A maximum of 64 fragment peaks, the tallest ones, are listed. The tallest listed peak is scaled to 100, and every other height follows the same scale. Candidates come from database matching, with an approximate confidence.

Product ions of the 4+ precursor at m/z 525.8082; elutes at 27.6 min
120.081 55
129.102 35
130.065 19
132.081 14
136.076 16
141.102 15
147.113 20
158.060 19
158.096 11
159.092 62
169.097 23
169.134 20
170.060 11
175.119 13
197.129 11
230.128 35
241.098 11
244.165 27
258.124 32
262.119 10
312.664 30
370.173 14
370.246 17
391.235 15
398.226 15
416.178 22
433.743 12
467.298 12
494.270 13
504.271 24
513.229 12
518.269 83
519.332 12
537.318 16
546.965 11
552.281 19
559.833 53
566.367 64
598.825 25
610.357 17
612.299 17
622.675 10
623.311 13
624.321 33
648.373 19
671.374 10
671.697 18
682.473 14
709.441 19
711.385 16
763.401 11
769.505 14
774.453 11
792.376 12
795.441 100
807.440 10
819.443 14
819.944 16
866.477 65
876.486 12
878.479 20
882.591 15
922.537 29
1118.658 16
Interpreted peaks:
* 147.113 = y1 +K
* 922.537 = y8
* 1118.658 = y10 +PV
* 559.833 = y10++
* 610.357 = y11++ +T
* 711.385 = y13++ +SD
* 370.246 = b4
* 467.298 = b5 +P
* 566.367 = b6 +V
* 129.102 = y1-H2O
* 169.097 = b2-NH3
* 141.102 = b3-H2O++
* 120.081 = Imm-F
Suggested sequence: GKIAPVISDTPVNVSFKVTK, 90%
Modifications: none
Calculated mass: 2099.1990 Da
Precursor mass error: +2.2 ppm
Matched intensity: 26%
Cleavages seen: 8 of 19
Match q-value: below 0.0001
Protein: Beta-hexosaminidase Amuc_2136 (Amuc_2136, B2UPR7)
Species: Akkermansia muciniphila
Residues whose order the peaks leave open: G1-A4, S8-D9, P11-V12, N13-T19
Apparently also in the isolation window: WAFEKFPK (2+, m/z 526.78): y2 244.165, b2 258.124, y3 391.235, y4 519.332, y5 648.373, y6 795.441, y7 866.477

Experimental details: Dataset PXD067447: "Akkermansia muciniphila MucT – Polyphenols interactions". Species: Akkermansia muciniphila ATCC BAA-835. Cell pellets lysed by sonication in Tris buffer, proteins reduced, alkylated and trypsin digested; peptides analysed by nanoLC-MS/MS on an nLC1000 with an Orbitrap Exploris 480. Recorded for this sample: strain: MucT (ATCC BAA-835); material: cells; medium: basal medium; treatment: vehicle control; time: 12 h. The sample was digested using trypsin. Spectra from Orbitrap Exploris 480, fragmentation method HCD.